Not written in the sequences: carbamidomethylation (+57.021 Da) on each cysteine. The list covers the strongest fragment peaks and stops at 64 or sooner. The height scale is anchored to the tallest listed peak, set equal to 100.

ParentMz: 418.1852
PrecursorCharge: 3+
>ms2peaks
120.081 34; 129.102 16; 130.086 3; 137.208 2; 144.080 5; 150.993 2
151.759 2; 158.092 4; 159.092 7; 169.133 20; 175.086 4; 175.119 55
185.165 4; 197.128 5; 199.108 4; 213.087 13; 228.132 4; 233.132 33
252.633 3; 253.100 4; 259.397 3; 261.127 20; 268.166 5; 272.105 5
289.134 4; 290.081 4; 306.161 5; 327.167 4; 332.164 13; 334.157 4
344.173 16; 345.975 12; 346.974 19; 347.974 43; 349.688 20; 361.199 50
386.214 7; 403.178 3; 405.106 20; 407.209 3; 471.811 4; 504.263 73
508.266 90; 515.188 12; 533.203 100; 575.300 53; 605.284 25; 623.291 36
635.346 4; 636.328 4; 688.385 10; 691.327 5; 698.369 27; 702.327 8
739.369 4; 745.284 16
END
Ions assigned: {"175.119": "y1+ +R", "361.199": "y2+ +W", "508.266": "y3+ +F", "623.291": "y4+ +D", "289.134": "b2+ +KC", "533.203": "b4+ +ED", "745.284": "b6+ +PD", "158.092": "y1-NH3+", "344.173": "y2-NH3+", "605.284": "y4-H2O+", "272.105": "b2-NH3+", "515.188": "b4-H2O+", "213.087": "DP internal", "290.081": "CE internal", "306.161": "FW-CO internal", "334.157": "FW internal", "405.106": "CED internal", "120.081": "immonium F", "159.092": "immonium W"}
First choice: KCEDPDFWR, almost certain
Formula: C55H77N15O17S; Calculated monoisotopic mass: 1251.5343 Da; Precursor error: -0.4 ppm; Cleavages seen: 6 of 8; Protein match: Ribosome biogenesis protein BOP1 homolog (LOC113506586, A0A7E5WWI9); Location: 241-249; Species: Trichoplusia ni; Neutral mass: 1251.534 Da; Stretches of unproven order: K1-C2, E3-D4

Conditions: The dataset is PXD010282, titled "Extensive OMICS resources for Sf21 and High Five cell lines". Species listed for the study: Spodoptera frugiperda and Trichoplusia ni. Recorded for this sample: strain: High Five; material: cells; extract: tryptic peptides, high pH reversed-phase prefractionated; method: MaxQuant Andromeda peak list, HCD FTMS. Proteins were cut into peptides with trypsin. Note that fragments of known charge are reported as if singly charged.